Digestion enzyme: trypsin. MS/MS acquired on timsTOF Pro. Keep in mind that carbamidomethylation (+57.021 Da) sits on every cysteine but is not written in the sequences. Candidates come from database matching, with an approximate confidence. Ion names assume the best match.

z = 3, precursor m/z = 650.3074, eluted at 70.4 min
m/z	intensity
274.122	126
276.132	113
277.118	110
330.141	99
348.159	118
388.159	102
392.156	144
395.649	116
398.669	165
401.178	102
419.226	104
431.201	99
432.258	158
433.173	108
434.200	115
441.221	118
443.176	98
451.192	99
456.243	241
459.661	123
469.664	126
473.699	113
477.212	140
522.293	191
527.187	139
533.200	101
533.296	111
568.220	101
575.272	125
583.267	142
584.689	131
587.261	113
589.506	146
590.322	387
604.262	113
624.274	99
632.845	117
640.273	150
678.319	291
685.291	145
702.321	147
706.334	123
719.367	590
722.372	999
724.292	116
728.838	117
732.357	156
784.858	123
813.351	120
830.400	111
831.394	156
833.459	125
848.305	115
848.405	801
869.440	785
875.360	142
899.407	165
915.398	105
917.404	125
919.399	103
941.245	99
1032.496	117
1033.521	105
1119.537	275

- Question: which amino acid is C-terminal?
  Lysine [K].

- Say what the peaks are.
  522.293 y4 | 722.372 y6 | 869.440 y7 | 1032.496 y8 | 1119.537 y9 | 276.132 b2 | 477.212 b4 | 702.321 b6 | 917.404 b8 | 685.291 b6-NH3 | 813.351 b7-NH3 | 899.407 b8-H2O | 330.141 internal QSN

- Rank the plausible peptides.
  1. FQSNPQQSYFAEFEVK (0.99)